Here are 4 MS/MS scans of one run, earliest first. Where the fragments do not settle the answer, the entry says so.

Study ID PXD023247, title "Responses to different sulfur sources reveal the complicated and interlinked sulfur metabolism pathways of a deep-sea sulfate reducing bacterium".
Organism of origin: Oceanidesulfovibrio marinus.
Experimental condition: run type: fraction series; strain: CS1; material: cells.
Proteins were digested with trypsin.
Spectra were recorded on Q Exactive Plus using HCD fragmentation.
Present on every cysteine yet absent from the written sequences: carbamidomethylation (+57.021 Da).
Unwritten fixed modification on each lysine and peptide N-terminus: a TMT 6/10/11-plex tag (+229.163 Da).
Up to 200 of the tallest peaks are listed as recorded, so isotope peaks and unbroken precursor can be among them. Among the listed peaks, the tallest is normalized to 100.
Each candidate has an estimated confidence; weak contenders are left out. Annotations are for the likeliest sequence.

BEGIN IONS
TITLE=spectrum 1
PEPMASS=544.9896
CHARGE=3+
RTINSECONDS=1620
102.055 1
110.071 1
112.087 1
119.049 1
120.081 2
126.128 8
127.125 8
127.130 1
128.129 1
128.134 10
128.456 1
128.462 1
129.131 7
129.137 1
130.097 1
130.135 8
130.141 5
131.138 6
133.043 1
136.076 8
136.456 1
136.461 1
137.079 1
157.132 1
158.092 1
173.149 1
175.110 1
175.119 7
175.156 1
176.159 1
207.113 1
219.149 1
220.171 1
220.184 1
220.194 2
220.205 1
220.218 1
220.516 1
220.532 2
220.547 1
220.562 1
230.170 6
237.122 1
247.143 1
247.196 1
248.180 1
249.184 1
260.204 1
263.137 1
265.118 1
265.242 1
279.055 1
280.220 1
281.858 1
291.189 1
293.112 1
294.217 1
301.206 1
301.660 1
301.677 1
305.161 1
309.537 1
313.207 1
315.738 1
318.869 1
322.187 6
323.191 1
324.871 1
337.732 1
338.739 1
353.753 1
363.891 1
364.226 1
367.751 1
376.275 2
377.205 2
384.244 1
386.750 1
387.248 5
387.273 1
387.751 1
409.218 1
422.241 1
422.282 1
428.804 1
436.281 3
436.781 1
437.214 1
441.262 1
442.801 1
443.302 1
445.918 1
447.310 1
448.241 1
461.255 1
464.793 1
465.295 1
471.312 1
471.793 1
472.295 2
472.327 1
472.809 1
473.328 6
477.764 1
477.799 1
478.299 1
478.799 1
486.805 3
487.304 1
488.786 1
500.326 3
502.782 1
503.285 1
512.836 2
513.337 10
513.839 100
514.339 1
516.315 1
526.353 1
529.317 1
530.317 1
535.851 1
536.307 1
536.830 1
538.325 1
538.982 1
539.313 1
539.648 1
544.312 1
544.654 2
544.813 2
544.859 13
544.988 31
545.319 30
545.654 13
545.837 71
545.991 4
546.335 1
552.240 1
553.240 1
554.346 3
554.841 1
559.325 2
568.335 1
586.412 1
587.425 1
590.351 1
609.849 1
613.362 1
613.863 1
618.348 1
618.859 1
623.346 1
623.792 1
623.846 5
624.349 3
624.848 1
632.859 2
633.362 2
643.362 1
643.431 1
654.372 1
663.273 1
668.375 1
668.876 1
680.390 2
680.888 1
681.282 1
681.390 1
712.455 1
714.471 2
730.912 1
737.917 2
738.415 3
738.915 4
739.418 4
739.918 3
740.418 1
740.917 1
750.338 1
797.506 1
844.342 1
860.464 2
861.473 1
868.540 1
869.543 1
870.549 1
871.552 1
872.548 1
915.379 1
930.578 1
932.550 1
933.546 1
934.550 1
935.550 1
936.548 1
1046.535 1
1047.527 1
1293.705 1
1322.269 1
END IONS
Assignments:
  175.119 y1 +R
  387.273 y3 +IV
  516.315 y4 +E
  860.464 y7 +ACL
  1046.535 y9 +AD
  587.425 b1 +K
  294.217 b1(2+)
  387.248 b3(2+) +AD
  502.782 b5(2+) +AC
  559.325 b6(2+) +L
  623.846 b7(2+) +E
  680.390 b8(2+) +I
  158.092 y1-NH3
  538.982 precursor-H2O(3+)
  539.313 precursor-NH3(3+)
  544.988 precursor(3+)
  102.055 E immonium
  112.087 R-NH3 immonium
  133.043 C(cam) immonium
  230.170 intact tag
  126.128 tag reporter
  127.125 tag reporter
  127.130 tag reporter
  128.129 tag reporter
  128.134 tag reporter
  129.131 tag reporter
  129.137 tag reporter
  130.135 tag reporter
  130.141 tag reporter
  131.138 tag reporter
  387.751 b3(2+) M+1
  503.285 b5(2+) M+1
  539.648 precursor-NH3(3+) M+1
  545.319 precursor(3+) M+1
  545.654 precursor(3+) M+2
  545.991 precursor(3+) M+3
  624.349 b7(2+) M+1
  624.848 b7(2+) M+2
  680.888 b8(2+) M+1
  681.390 b8(2+) M+2
  861.473 y7 M+1
Sequences that fit: {"KADACLEIVR": "80%"}
Precursor neutral mass: 1631.947 Da

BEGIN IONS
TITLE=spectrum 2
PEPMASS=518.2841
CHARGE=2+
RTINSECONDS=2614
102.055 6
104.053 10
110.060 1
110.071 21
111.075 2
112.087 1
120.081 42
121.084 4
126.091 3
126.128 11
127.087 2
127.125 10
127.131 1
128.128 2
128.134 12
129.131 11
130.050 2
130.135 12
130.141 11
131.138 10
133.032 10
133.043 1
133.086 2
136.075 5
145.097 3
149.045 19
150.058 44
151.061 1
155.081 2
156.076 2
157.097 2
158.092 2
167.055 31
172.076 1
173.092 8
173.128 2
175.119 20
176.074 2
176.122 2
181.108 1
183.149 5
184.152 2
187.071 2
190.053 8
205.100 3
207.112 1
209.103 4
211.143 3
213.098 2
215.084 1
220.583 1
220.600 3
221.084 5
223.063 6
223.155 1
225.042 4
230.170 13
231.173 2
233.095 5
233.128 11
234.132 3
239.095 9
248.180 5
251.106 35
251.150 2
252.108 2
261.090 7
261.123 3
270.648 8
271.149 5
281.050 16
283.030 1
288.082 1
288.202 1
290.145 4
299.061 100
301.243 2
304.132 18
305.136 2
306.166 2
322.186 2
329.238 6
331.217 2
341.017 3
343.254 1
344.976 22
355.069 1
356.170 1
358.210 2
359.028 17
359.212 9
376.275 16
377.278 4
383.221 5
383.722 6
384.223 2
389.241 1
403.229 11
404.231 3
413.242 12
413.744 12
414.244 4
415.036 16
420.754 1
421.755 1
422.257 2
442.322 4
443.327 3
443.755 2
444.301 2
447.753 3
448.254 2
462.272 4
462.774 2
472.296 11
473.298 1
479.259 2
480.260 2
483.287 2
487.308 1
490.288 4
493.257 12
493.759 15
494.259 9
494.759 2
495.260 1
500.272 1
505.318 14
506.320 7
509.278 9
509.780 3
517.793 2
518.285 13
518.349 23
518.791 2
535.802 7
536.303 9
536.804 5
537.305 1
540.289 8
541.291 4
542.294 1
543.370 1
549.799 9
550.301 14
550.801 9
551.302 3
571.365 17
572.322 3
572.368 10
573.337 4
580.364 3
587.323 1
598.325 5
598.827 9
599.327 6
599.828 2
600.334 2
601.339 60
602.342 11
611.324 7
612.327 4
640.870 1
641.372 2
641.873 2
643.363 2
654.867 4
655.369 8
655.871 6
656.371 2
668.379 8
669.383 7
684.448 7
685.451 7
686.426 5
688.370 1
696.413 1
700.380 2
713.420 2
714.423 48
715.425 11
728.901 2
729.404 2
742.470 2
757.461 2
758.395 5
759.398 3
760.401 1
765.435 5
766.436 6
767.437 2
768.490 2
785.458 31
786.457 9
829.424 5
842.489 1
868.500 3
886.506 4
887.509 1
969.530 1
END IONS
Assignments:
  150.058 y1 +M
  251.106 y2 +T
  359.212 b1 +E
  472.296 b2 +L
  601.339 b3 +E
  714.423 b4 +L
  785.458 b5 +A
  886.506 b6 +T
  233.095 y2-H2O
  304.132 y3-H2O
  696.413 b4-H2O
  868.500 b6-H2O
  331.217 a1
  444.301 a2
  686.426 a4
  757.461 a5
  509.278 precursor-H2O(2+)
  518.285 precursor(2+)
  102.055 E immonium
  104.053 M immonium
  230.170 intact tag
  126.128 tag reporter
  127.125 tag reporter
  127.131 tag reporter
  128.128 tag reporter
  128.134 tag reporter
  129.131 tag reporter
  130.135 tag reporter
  130.141 tag reporter
  131.138 tag reporter
  151.061 y1 M+1
  231.173 intact tag M+1
  252.108 y2 M+1
  305.136 y3-H2O M+1
  473.298 b2 M+1
  509.780 precursor-H2O(2+) M+1
  518.791 precursor(2+) M+1
  602.342 b3 M+1
  715.425 b4 M+1
  786.457 b5 M+1
  887.509 b6 M+1
Sequences that fit: {"ELELATM": "98%"}
Modified residues: only the fixed ones | Chemical formula: C42[13C]4H79N8[15N]O15S | Explained intensity: 33% | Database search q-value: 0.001 | Precursor neutral mass: 1034.554 Da

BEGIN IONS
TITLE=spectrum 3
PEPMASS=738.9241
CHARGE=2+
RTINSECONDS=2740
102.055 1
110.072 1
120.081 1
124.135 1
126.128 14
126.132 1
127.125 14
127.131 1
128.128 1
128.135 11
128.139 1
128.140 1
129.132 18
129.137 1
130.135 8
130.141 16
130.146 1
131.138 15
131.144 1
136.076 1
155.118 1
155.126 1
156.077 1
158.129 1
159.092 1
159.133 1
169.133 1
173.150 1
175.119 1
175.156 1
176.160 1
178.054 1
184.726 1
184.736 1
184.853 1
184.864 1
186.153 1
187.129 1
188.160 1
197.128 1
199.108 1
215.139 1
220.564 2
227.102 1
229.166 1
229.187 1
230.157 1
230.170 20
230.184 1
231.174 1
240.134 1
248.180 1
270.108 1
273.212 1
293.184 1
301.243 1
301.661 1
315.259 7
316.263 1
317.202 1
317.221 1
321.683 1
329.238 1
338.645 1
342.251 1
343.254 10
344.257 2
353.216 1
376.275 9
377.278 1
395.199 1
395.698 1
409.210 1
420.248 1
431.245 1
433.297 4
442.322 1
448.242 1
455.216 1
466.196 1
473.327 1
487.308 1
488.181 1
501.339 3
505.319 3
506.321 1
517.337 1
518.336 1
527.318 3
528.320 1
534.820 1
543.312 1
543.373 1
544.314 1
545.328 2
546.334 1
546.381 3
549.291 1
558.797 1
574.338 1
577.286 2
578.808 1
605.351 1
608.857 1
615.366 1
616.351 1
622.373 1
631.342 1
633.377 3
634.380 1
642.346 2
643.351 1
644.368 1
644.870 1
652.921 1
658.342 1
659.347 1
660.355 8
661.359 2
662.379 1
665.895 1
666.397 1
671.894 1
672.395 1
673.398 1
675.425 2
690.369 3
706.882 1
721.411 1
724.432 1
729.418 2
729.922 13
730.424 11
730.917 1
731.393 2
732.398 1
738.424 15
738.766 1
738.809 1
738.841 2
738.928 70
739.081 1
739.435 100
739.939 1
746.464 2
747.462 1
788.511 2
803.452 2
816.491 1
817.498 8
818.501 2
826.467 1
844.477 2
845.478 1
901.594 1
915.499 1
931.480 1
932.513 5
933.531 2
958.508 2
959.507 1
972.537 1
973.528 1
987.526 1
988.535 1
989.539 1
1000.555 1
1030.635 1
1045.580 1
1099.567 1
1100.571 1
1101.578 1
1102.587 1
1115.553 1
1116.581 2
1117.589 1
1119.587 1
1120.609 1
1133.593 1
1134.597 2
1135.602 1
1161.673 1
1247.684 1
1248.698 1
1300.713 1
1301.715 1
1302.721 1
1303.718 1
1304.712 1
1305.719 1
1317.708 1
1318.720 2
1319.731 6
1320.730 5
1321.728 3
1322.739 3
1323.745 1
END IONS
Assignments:
  376.275 y1 +K
  505.319 y2 +E
  633.377 y3 +Q
  746.464 y4 +L
  817.498 y5 +A
  1134.597 y7 +W[+15.9949]D
  343.254 b1 +L
  545.328 b2 +W[+15.9949]
  660.355 b3 +D
  731.393 b4 +A
  844.477 b5 +L
  972.537 b6 +Q
  1101.578 b7 +E
  487.308 y2-H2O
  615.366 y3-H2O
  616.351 y3-NH3
  915.499 y6-NH3
  1116.581 y7-H2O
  558.797 y7-H2O(2+)
  527.318 b2-H2O
  642.346 b3-H2O
  826.467 b5-H2O
  315.259 a1
  517.337 a2
  729.922 precursor-H2O(2+)
  738.928 precursor(2+)
  102.055 E immonium
  159.092 W immonium
  230.170 intact tag
  126.128 tag reporter
  126.132 tag reporter
  127.125 tag reporter
  127.131 tag reporter
  128.128 tag reporter
  128.135 tag reporter
  128.139 tag reporter
  128.140 tag reporter
  129.132 tag reporter
  129.137 tag reporter
  130.135 tag reporter
  130.141 tag reporter
  130.146 tag reporter
  131.138 tag reporter
  131.144 tag reporter
  231.174 intact tag M+1
  316.263 a1 M+1
  344.257 b1 M+1
  377.278 y1 M+1
  506.321 y2 M+1
  518.336 a2 M+1
  528.320 b2-H2O M+1
  546.334 b2 M+1
  634.380 y3 M+1
  643.351 b3-H2O M+1
  661.359 b3 M+1
  730.424 precursor-H2O(2+) M+1
  732.398 b4 M+1
  739.435 precursor(2+) M+1
  739.939 precursor(2+) M+2
  747.462 y4 M+1
  818.501 y5 M+1
  845.478 b5 M+1
  1102.587 b7 M+1
  1117.589 y7-H2O M+1
  1135.602 y7 M+1
Sequences that fit: {"LW[+15.9949]DALQEK": "90%"}
Modified residues: oxidation on W2 | Chemical formula: C62[13C]8H111N13[15N]2O19 | Explained intensity: 75% | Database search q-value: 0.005 | Precursor neutral mass: 1475.834 Da

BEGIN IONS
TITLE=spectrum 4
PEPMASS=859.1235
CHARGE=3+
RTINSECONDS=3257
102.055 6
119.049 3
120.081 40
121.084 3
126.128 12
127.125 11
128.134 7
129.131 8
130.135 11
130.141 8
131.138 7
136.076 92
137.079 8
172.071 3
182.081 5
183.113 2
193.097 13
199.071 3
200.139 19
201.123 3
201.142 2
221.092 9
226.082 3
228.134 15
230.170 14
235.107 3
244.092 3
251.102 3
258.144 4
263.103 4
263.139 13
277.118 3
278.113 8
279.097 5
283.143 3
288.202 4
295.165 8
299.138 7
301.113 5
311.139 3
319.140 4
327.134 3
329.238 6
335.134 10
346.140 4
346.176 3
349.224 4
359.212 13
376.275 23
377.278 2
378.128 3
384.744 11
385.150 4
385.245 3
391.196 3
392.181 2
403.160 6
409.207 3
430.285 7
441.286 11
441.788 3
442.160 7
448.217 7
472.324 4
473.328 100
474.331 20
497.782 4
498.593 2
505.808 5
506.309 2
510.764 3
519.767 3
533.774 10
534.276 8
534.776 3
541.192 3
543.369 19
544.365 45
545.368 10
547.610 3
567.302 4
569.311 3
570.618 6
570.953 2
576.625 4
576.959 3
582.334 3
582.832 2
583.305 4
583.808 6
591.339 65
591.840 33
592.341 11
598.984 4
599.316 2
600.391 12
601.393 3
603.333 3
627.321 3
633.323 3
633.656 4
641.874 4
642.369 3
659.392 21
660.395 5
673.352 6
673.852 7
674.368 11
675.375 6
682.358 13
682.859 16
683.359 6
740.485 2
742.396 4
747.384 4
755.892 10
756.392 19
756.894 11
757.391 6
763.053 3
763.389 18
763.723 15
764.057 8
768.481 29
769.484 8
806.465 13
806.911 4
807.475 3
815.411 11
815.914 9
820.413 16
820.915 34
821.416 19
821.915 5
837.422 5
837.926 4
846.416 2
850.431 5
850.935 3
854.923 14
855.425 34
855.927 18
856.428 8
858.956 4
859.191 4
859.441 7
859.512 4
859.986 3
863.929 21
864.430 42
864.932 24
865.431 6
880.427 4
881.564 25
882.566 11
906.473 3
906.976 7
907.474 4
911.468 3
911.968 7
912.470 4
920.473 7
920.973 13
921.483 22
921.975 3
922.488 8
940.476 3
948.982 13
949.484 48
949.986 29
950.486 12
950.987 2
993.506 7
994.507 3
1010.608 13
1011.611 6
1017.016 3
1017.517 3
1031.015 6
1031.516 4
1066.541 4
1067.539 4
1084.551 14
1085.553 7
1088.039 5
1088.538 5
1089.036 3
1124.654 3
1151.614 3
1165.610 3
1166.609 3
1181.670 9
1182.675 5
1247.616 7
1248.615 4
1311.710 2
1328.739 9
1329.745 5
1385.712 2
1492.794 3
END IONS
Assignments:
  376.275 y1 +K
  473.328 y2 +P
  544.365 y3 +A
  659.392 y4 +D
  806.465 y5 +F
  921.483 y6 +D
  1084.551 y7 +Y
  1247.616 y8 +Y
  329.238 b1 +V
  430.285 b2 +T
  543.369 b3 +I
  600.391 b4 +G
  768.481 b6 +PA
  881.564 b7 +I
  1010.608 b8 +E
  1124.654 b9 +N
  1181.670 b10 +G
  1328.739 b11 +F
  1066.541 y7-H2O
  533.774 y7-H2O(2+)
  1311.710 b11-NH3
  740.485 a6
  172.071 NG internal
  226.082 EN-H2O internal
  235.107 DF-CO internal
  244.092 EN internal
  251.102 YD-CO internal
  263.103 DF internal
  279.097 YD internal
  283.143 FY-CO internal
  299.138 YY-CO internal
  301.113 ENG internal
  311.139 FY internal
  319.140 NGF internal
  327.134 YY internal
  378.128 DFD internal
  442.160 YYD internal
  541.192 YDFD internal
  102.055 E immonium
  120.081 F immonium
  136.076 Y immonium
  230.170 intact tag
  126.128 tag reporter
  127.125 tag reporter
  128.134 tag reporter
  129.131 tag reporter
  130.135 tag reporter
  130.141 tag reporter
  131.138 tag reporter
  121.084 F immonium M+1
  137.079 Y immonium M+1
  377.278 y1 M+1
  474.331 y2 M+1
  534.276 y7-H2O(2+) M+1
  534.776 y7-H2O(2+) M+2
  545.368 y3 M+1
  601.393 b4 M+1
  660.395 y4 M+1
  769.484 b6 M+1
  807.475 y5 M+1
  882.566 b7 M+1
  922.488 y6 M+1
  1011.611 b8 M+1
  1067.539 y7-H2O M+1
  1085.553 y7 M+1
  1182.675 b10 M+1
  1248.615 y8 M+1
  1329.745 b11 M+1
Sequences that fit: {"VTIGPAIENGFYYDFDAPK": "99%"}
Modified residues: only the fixed ones | Chemical formula: C116[13C]8H181N23[15N]2O34 | Explained intensity: 42% | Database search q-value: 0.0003 | Precursor neutral mass: 2574.349 Da